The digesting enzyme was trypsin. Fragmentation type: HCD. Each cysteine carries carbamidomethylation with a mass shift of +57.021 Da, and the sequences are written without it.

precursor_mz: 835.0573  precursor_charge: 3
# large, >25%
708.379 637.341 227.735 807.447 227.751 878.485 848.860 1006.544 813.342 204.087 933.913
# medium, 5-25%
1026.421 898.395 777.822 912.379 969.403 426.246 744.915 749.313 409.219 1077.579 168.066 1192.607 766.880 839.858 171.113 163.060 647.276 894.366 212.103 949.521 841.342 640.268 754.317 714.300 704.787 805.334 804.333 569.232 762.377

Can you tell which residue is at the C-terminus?
Arginine, i.e. R.

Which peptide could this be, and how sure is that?
HGEASSANSAGGPTSDAGAAVAPNPGPR
Estimated confidence: 99%

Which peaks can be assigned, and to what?
  426.25 y4
  637.34 y6
  708.38 y7
  807.45 y8
  878.49 y9
  949.52 y10
  1006.54 y11
  1077.58 y12
  1192.61 y13
  569.23 b6
  640.27 b7
  754.32 b8
  841.34 b9
  912.38 b10
  969.40 b11
  1026.42 b12
  749.31 b17^2
  777.82 b18^2
  813.34 b19^2
  848.86 b20^2
  898.40 b21^2
  933.91 b22^2
  409.22 y4-NH3
  894.37 b10-H2O
  647.28 b15-H2O^2
  704.79 b16-H2O^2
  804.33 b19-H2O^2
  839.86 b20-H2O^2
  171.11 internal-AV
  212.10 internal-PN

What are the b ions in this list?
b6, b7, b8, b9, b10, b11, b12, b17, b18, b19, b20, b21 and b22.

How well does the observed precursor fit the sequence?
Theoretical m/z 835.0567; mass error +0.7 ppm.

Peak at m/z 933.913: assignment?
The peak at m/z 933.913 belongs to b22^2, i.e. the first 22 residues (HGEASSANSAGGPTSDAGAAVA), charge 2+.